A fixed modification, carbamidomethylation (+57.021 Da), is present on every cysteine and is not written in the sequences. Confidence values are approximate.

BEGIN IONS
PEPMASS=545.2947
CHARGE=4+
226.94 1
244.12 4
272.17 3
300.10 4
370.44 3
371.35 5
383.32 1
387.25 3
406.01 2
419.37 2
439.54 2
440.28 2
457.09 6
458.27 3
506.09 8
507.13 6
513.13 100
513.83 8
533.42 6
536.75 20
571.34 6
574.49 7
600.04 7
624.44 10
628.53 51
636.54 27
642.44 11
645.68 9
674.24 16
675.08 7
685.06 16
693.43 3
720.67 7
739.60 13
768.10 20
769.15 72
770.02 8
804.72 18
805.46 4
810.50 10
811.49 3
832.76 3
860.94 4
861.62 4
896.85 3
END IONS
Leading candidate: TGIDALAPALGSVHGPYKGEPK (0.99)
Mods: none
Explained intensity: 74%
Taxon: Staphylococcus aureus
Measured neutral mass: 2177.150 Da
Residues whose order the peaks leave open: T1-G2, S12-K22
Fragment ions:
272.17  b3
387.25  b4
513.13  y15³⁺
536.75  y16³⁺
571.34  b6
600.04  y11²⁺
624.44  b7-H2O
628.53  y12²⁺
636.54  y19³⁺
642.44  b7
674.24  y20³⁺
685.06  y13²⁺
739.60  b8
769.15  y15²⁺
804.72  y16²⁺
810.50  b9
811.49  b9+i
860.94  y17²⁺

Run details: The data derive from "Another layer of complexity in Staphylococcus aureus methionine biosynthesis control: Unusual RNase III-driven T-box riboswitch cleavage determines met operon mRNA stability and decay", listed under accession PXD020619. The sample was taken from Staphylococcus aureus subsp. aureus str. Newman. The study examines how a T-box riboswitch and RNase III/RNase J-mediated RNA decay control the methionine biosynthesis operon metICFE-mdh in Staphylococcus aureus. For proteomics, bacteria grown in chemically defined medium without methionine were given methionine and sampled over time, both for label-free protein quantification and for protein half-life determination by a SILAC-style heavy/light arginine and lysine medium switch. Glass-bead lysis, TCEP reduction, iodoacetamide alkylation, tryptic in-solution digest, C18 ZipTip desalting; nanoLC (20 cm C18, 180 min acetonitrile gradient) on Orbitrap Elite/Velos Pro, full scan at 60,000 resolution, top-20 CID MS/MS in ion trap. Sample details: strain: Newman; material: cells; medium: chemically defined medium without methionine; treatment: methionine addition after methionine deprivation; dose: 10 mM methionine. Proteins were cut into peptides with trypsin. Expect fragment mass errors of up to 0.5 m/z.